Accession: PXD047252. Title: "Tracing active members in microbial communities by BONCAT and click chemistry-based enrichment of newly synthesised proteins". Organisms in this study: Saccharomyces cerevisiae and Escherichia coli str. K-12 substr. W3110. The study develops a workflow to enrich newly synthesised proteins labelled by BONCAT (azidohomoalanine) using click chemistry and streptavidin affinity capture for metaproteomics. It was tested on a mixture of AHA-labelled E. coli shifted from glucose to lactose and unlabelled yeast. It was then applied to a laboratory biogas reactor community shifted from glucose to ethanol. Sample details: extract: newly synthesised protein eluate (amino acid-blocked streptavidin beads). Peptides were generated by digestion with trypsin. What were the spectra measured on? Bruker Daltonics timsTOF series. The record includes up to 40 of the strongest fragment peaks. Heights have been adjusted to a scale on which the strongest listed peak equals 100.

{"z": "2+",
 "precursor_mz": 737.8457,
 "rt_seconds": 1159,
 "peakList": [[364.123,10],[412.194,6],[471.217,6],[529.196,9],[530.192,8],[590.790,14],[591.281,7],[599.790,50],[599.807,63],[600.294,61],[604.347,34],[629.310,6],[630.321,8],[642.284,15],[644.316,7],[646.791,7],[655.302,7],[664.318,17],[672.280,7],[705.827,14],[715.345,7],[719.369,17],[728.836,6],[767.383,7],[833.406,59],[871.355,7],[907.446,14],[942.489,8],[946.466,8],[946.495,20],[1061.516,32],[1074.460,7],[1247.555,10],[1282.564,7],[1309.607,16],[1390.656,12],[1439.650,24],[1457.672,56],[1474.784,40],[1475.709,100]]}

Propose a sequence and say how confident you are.
- FEHDINDNTTIR	secure

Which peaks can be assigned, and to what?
[(604.347, "y5"), (719.369, "y6"), (833.406, "y7"), (946.495, "y8"), (1061.516, "y9"), (599.790, "y10^2"), (664.318, "y11^2"), (529.196, "b4"), (642.284, "b5"), (871.355, "b7"), (590.790, "y10-H2O^2"), (591.281, "y10-NH3^2"), (1309.607, "y11-H2O"), (655.302, "y11-H2O^2"), (1282.564, "b11-H2O"), (728.836, "parent-H2O^2"), (600.294, "y10^2 13C")]

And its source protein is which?
Catecholate siderophore receptor Fiu (fiu, Q8X7W7, Escherichia coli), residues 314 to 325.

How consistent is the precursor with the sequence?
Referenced to the computed m/z of 737.8497, the error is -5.4 ppm.

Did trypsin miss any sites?
Zero.